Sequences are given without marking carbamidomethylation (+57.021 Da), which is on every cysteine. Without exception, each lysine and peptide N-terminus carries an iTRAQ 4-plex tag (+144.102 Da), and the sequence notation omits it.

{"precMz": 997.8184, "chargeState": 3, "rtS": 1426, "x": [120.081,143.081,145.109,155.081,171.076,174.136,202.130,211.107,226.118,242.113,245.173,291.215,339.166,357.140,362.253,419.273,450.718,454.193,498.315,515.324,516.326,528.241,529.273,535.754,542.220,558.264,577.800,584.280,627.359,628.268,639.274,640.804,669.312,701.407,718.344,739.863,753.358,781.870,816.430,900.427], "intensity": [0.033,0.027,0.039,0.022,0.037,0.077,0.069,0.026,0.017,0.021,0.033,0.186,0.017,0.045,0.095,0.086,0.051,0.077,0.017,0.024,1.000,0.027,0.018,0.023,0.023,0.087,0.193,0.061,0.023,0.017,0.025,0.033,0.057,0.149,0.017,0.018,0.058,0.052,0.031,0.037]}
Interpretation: GAP[Oxidation]GDRGEP[Oxidation]GPP[Oxidation]GPAGFAGPP[Oxidation]GADGQPGAK (prob. 0.70)
Peak labels:
- immonium F, 120.08
- int. P[Oxidation]G-CO, 143.08
- cleaved tag, 145.11
- int. GP, 155.08
- int. P[Oxidation]G, 171.08
- a1+, 174.14
- b1+, 202.13
- int. PP[Oxidation], 211.11
- int. QP, 226.12
- int. AP[Oxidation]G, 242.11
- a2+, 245.17
- y1+, 291.22
- int. P[Oxidation]GPA, 339.17
- int. AP[Oxidation]GD, 357.14
- y2+, 362.25
- y3+, 419.27
- b8++, 450.72
- int. PP[Oxidation]GAD, 454.19
- y4-H2O+, 498.32
- y4+, 516.33
- y10++, 529.27
- b10++, 535.75
- int. P[Oxidation]GADGQ, 542.22
- b5+, 558.26
- y11++, 577.80
- b11++, 584.28
- y5-NH3+, 627.36
- int. P[Oxidation]GDRGE, 628.27
- b12++, 640.80
- b13++, 669.31
- y6+, 701.41
- b15++, 753.36
- b16++, 781.87
- y7+, 816.43
- b8+, 900.43

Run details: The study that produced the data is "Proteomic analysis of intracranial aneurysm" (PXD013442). The biological source of the sample is Homo sapiens. Recorded for this sample: material: brain vessel tissue; groups in itraq mix: control and three intracranial aneurysm subgroups (pooled). The proteins had been digested by trypsin. Recorded with HCD fragmentation (instrument: LTQ Orbitrap).